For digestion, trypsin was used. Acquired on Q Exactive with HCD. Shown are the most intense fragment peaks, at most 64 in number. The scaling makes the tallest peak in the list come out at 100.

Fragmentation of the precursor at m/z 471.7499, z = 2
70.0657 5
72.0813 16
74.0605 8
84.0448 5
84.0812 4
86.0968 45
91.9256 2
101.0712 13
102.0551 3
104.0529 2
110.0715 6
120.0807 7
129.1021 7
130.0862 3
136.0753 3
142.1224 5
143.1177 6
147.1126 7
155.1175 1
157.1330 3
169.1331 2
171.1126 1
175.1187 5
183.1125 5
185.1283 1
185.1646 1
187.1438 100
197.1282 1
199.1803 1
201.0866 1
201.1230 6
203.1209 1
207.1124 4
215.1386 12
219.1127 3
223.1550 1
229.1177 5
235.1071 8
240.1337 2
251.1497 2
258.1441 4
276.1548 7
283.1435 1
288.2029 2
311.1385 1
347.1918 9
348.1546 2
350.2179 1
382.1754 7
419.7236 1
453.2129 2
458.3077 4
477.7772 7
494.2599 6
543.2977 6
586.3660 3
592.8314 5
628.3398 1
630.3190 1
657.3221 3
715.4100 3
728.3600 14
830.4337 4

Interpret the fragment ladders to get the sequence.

Precursor m/z 471.7499, charge 2+, neutral mass 941.485 Da.

y ions: C-terminus first, starting mass water plus a proton (19.018):
y1 147.1126: +128.0948 = K
y2 276.1548: +129.0422 = E
y3 347.1918: +71.0370 = A
y4 494.2599: +147.0681 = F
y5 657.3221: +163.0622 = Y
y6 728.3600: +71.0379 = A
How far from the last y ion to MH+? 214.13 = a gap, perhaps L/I + T

Together the steps give [214.13 Da]AYFAEK, with each open stretch written as its mass.

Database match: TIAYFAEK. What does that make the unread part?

214.13 = TI (calculated 214.132)
Its calculated mass is 941.486 Da, and the precursor gives 941.485.

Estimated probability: 99%
Peak labels:
- 74.0605: a1
- 84.0448: imm E-H2O
- 84.0812: imm K-NH3
- 86.0968: imm L/I
- 102.0551: imm E
- 120.0807: imm F
- 129.1021: y1-H2O
- 130.0862: y1-NH3
- 136.0753: imm Y
- 147.1126: y1
- 157.1330: internal-IA-CO
- 185.1283: internal-IA
- 187.1438: a2
- 197.1282: b2-H2O
- 201.0866: internal-AE
- 207.1124: internal-AY-CO
- 215.1386: b2
- 219.1127: internal-FA
- 235.1071: internal-AY
- 258.1441: y2-H2O
- 276.1548: y2
- 283.1435: internal-YF-CO
- 311.1385: internal-YF
- 347.1918: y3
- 348.1546: internal-FAE
- 382.1754: internal-AYF
- 453.2129: internal-AYFA
- 494.2599: y4
- 657.3221: y5
- 728.3600: y6